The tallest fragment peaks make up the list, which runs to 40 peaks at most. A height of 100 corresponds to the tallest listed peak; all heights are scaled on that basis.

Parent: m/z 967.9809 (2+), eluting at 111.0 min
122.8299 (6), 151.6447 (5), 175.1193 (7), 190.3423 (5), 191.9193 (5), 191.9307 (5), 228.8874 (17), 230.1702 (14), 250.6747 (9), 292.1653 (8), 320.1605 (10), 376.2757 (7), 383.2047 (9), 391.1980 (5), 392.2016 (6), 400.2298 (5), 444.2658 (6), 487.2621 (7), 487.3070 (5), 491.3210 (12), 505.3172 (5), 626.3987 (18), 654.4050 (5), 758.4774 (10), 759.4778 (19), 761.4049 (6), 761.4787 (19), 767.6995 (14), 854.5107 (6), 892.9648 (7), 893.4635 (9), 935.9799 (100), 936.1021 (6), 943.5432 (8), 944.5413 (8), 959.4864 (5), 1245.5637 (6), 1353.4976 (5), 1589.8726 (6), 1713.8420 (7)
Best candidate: (+229.16)-ANSGM(+15.99)EMDLDLIPQR (confidence 0.55); or (+229.16)-ANSGMEM(+15.99)DLDLIPQR (confidence 0.35)
These differ only in where the modification sits.
Protein: Phosphoribosylformylglycinamidine synthase subunit PurL (purL, A0A6N2Y8U3) | Protein's organism: Lacticaseibacillus rhamnosus
What each peak is (top candidate):
mz,ion
175.1193,y1
230.1702,whole tag
383.2047,y3-NH3
400.2298,y3
626.3987,y5
854.5107,y7
935.9799,p-CH4SO^2
1245.5637,b10-CH4SO

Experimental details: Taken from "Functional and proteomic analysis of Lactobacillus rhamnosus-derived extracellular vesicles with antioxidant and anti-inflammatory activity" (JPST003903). Species sampled: Lacticaseibacillus rhamnosus. Conditions of this sample: strain: BS-Pro-8 (KCTC 15876BP); material: bacterial vesicles (extracellular vesicles and cell-derived vesicles, pooled); method: TMT 6-plex, nano-LC C18, Orbitrap Exploris 480; tmt channels: extracellular vesicles and cell-derived vesicles. Cleavage enzyme: trypsin. The experiment used HCD for fragmentation.